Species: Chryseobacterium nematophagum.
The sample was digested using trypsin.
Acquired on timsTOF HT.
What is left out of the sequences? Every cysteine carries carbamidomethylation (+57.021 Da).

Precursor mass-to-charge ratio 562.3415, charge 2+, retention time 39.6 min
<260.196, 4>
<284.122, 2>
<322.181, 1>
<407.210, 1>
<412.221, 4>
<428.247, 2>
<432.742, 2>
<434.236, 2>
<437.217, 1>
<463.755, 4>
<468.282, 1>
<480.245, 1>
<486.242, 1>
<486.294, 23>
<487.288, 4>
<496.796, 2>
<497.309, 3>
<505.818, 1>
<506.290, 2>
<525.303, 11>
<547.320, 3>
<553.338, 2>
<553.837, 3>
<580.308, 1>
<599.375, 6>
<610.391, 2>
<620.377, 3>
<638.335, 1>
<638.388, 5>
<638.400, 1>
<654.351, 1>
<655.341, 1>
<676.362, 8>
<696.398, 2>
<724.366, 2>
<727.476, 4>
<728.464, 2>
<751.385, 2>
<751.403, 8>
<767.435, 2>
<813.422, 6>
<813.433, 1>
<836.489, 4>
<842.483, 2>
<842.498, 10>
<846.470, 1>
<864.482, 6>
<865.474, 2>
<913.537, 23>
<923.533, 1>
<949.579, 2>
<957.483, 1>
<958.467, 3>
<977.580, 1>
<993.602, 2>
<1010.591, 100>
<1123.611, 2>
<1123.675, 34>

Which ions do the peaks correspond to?
1010.591 y9; 1123.675 precursor; 486.294 y4; 913.537 y8; 525.303 b5; 842.498 y7; 864.482 b8; 599.375 y5; 638.388 b6; 836.489 a8; 412.221 int(PADK); 727.476 y6; 260.196 y2; 620.377 b6-H2O; 497.309 a5; 553.837 precursor-NH3(2+); 496.796 y9-H2O(2+); 553.338 precursor-H2O(2+); 284.122 int(PAD); 610.391 a6; 432.742 b8(2+); 468.282 y4-H2O; 977.580 b9; 846.470 b8-H2O

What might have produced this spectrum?
IPADKIPELK (high)

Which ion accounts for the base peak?
The ion observed at m/z 1010.591 is y9. It represents the last 9 residues (PADKIPELK), charge 1+.

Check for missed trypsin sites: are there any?
Yes, 1; the enzyme did not cut after K5.

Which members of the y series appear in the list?
y2, y4, y5, y6, y7, y8 and y9.